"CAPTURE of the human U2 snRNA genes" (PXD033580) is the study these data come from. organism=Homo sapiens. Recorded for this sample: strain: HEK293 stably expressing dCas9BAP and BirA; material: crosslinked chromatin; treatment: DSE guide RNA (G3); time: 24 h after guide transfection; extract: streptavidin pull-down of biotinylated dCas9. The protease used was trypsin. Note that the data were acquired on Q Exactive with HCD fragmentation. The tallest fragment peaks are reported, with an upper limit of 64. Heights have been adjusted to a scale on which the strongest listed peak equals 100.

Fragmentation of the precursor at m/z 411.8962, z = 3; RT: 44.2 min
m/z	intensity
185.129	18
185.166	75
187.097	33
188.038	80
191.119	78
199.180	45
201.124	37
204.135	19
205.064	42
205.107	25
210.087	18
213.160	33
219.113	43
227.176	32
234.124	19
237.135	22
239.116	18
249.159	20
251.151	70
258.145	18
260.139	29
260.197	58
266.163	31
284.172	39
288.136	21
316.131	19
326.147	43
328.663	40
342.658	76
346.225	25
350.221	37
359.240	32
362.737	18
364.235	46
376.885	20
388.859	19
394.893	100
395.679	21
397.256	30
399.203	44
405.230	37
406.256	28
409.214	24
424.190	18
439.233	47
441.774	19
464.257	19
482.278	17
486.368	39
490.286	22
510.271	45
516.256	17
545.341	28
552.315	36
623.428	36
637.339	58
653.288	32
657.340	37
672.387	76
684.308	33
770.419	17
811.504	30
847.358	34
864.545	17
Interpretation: GM(+15.99)FASTHLILK (prob. 90%)
Mods: oxidation on M2
Precursor error: +6.5 ppm
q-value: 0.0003
Measured neutral mass: 1232.667 Da
Residues the ladder does not order: G1-M2, L10-K11
Interpreted peaks: 260.20 [y2] | 486.37 [y4] | 623.43 [y5] | 362.74 [y6^2+] | 811.50 [y7] | 406.26 [y7^2+] | 441.77 [y8^2+] | 205.06 [b2] | 288.14 [b3-CH4SO] | 684.31 [b7-CH4SO]